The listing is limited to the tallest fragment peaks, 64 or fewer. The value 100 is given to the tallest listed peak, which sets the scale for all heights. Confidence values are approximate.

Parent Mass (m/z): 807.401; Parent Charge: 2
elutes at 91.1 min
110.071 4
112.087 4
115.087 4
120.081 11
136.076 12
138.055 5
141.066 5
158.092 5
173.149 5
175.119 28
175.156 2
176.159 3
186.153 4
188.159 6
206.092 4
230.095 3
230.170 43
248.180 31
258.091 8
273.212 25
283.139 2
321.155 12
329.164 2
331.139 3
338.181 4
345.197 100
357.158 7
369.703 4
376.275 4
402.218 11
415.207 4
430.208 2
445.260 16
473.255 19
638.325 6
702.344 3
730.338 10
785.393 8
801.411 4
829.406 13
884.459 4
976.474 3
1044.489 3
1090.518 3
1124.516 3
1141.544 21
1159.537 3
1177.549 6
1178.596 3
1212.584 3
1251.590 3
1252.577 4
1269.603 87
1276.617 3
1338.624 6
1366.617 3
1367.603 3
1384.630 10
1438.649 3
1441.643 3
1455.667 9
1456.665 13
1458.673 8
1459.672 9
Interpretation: (+229.16)-DGAPC(+57.02)VFGGSVYR
Estimated probability: 0.99
Modifications: a TMT 6/10/11-plex tag on the N-terminus and carbamidomethylation on C5 | Matched intensity: 71% | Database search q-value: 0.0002 | Protein: CCN family member 2 (Ccn2, P29268) | Protein positions: 98-110 | Species: Mus musculus | Neutral mass: 1612.787 Da
Labelled peaks:
y1 175.119
y2 338.181
y6 638.325
y7 785.393
y8 884.459
y9 1044.489
y10 1141.544
y11 1212.584
y12 1269.603
b1 345.197
b2 402.218
b3 473.255
b5 730.338
b6 829.406
b7 976.474
b9 1090.518
b10 1177.549
b11 1276.617
y1-NH3 158.092
y2-NH3 321.155
y10-NH3 1124.516
y12-H2O 1251.590
y12-NH3 1252.577
b10-H2O 1159.537
a3 445.260
a5 702.344
a6 801.411
int(PC(+57.02)-CO) 230.095
int(PC(+57.02)) 258.091
int(PC(+57.02)V) 357.158
immonium R-NH3 112.087
immonium F 120.081
immonium Y 136.076
cleaved tag 230.170

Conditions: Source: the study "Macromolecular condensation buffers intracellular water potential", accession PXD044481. The analysed material came from Mus musculus. Sample conditions: material: primary lung fibroblasts; tmt channels: control, hypoosmotic, hyperosmotic, low temperature, high temperature (duplicates) mixed in one run. Proteins were proteolysed with trypsin. Run on Q Exactive, fragmented with HCD.